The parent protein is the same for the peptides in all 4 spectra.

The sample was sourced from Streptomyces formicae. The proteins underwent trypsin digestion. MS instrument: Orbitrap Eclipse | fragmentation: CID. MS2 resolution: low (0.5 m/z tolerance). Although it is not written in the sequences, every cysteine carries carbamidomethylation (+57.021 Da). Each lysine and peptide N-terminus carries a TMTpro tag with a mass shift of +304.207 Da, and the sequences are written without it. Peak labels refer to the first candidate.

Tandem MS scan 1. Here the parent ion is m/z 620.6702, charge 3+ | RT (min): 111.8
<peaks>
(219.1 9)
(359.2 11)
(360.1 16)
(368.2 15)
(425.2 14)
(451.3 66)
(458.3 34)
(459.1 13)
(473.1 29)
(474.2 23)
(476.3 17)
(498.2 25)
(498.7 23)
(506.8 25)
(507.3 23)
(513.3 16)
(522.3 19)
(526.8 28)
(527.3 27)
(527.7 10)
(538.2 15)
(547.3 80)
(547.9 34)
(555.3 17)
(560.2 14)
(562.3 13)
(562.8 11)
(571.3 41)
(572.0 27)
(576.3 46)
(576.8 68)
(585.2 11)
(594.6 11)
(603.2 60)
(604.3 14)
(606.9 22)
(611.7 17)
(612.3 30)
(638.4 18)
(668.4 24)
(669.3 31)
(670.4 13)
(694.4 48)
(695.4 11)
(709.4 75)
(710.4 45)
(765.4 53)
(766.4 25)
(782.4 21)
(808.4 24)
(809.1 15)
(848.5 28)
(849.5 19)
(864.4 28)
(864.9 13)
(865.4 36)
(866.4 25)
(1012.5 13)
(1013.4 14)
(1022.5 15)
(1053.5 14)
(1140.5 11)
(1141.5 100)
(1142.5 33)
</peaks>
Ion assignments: 612.3 y(5), 709.4 y(6) +P, 808.4 y(7) +V, 865.4 y(8) +G, 1012.5 y(9) +F, 506.8 y(9)^2, 611.7 y(11)^2 +PL, 638.4 b(2) +WF, 848.5 b(4) +PL, 526.8 b(6)^2 +FG, 576.8 b(7)^2 +V, 864.4 b(12)^2, 710.4 y(6) M+1, 849.5 b(4) M+1, 866.4 y(8) M+1
Peptide candidates:
#1 WFPLFGVPLHLDD, almost certain

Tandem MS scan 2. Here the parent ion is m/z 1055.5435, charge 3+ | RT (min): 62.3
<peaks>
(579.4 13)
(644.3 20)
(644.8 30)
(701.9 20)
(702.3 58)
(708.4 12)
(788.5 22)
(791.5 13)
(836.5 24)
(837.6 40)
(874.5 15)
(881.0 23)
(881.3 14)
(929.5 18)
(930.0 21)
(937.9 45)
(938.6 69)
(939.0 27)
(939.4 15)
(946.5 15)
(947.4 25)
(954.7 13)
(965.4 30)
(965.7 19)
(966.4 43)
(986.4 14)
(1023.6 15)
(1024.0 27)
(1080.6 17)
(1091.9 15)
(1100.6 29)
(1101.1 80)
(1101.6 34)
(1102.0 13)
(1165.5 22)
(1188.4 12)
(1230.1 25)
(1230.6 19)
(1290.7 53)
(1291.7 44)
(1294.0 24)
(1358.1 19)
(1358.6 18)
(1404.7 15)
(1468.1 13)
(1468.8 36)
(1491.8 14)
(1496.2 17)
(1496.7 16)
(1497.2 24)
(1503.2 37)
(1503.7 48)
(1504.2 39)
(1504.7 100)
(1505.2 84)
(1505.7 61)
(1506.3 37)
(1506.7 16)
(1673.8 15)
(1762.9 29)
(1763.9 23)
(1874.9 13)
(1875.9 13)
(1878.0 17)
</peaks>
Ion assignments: 579.4 y(2) +QK, 836.5 y(4) +EQ, 965.4 y(5) +E, 1080.6 y(6) +D, 1290.7 y(8) +PL, 1404.7 y(9) +N, 1491.8 y(10) +S, 1762.9 y(13) +TAV, 1878.0 y(14) +D, 1188.4 y(18)^2, 946.5 b(6), 644.8 b(9)^2 +PED, 702.3 b(10)^2 +D, 1503.7 b(11) +T, 1673.8 b(13) +AV, 837.6 b(13)^2, 881.0 b(14)^2 +S, 1874.9 b(15) +N, 937.9 b(15)^2, 986.4 b(16)^2 +P, 1100.6 b(18)^2 +LD, 1165.5 b(19)^2 +E, 1230.1 b(20)^2 +E, 1294.0 b(21)^2 +Q, 1358.1 b(22)^2 +Q, 947.4 y(5)-H2O, 929.5 b(6)-NH3 or b(15)-NH3^2, 1291.7 y(8) M+1, 1763.9 y(13) M+1, 1875.9 b(15) M+1
Peptide candidates:
#1 ATLAERPEDDTAVSNPLDEEQQK, almost certain

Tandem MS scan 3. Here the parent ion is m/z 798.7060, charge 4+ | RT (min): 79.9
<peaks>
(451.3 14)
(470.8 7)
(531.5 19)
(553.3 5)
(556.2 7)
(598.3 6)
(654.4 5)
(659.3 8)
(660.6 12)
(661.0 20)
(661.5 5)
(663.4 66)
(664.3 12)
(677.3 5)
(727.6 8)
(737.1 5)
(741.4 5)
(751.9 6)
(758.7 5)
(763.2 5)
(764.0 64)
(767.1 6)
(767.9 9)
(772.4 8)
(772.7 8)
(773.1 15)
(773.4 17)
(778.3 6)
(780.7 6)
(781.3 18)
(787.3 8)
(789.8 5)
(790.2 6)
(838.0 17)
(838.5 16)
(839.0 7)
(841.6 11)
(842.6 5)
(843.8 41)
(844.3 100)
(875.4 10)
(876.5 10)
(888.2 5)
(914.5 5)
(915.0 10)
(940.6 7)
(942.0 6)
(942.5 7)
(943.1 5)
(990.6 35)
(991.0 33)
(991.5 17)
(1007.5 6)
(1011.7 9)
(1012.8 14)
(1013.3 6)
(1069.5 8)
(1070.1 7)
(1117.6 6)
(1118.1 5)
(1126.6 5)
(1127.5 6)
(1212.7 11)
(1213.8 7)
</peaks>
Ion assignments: 451.3 y(1) +K, 663.4 y(3) +PD, 778.3 y(4) +D, 875.4 y(5) +P, 942.0 y(11)^2, 990.6 y(12)^2 +P, 661.0 y(12)^3, 1069.5 y(14)^2 +GT, 1126.6 y(15)^2 +N, 531.5 b(2) +LL, 727.6 b(4) +PV, 841.6 b(5) +N, 940.6 b(6) +V, 1212.7 b(9) +NGT, 773.4 b(16)^3, 844.3 b(18)^3 +PD, 664.3 y(3) M+1, 842.6 b(5) M+1, 1213.8 b(9) M+1
Peptide candidates:
#1 LLPVNVNGTPGFAHYKPDPDK, almost certain

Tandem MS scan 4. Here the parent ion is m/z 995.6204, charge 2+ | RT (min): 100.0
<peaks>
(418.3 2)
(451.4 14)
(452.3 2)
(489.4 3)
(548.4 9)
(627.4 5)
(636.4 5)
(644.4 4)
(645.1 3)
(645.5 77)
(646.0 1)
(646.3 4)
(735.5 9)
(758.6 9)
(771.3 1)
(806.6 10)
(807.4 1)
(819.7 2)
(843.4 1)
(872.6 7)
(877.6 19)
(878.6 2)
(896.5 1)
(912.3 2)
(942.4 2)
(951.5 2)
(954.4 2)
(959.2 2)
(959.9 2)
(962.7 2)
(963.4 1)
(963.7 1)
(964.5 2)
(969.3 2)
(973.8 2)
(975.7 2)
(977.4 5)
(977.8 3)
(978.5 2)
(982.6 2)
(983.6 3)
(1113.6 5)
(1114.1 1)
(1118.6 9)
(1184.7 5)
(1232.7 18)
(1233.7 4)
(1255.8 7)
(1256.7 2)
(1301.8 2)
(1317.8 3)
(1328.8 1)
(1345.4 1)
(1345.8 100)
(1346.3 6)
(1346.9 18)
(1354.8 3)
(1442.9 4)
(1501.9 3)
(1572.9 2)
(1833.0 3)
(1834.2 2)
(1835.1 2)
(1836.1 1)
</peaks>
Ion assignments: 451.4 y(1) +K, 548.4 y(2) +P, 645.5 y(3) +P, 758.6 y(4) +L, 872.6 y(5) +N, 1113.6 y(7) +LQ, 1184.7 y(8) +A, 1255.8 y(9) +A, 1354.8 y(10) +V, 1501.9 y(11) +F, 1572.9 y(12) +A, 418.3 b(1) +L, 489.4 b(2) +A, 636.4 b(3) +F, 735.5 b(4) +V, 806.6 b(5) +A, 877.6 b(6) +A, 1118.6 b(8) +LQ, 1232.7 b(9) +N, 1345.8 b(10) +L, 1442.9 b(11) +P, 627.4 y(3)-H2O, 983.6 y(6)-NH3, 1317.8 a(10), 452.3 y(1) M+1, 878.6 b(6) M+1, 1233.7 b(9) M+1, 1256.7 y(9) M+1
Peptide candidates:
#1 LAFVAALQNLPPK, almost certain

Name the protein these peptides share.
RNA polymerase sigma-70 factor (KY5_5026c, A0A291QEY7).

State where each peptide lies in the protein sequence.
LAFVAALQNLPPK (135-147), ATLAERPEDDTAVSNPLDEEQQK (185-207), LLPVNVNGTPGFAHYKPDPDK (265-285), WFPLFGVPLHLDD (315-327).

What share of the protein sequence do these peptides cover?
That is 70 of 327 residues, so 21%.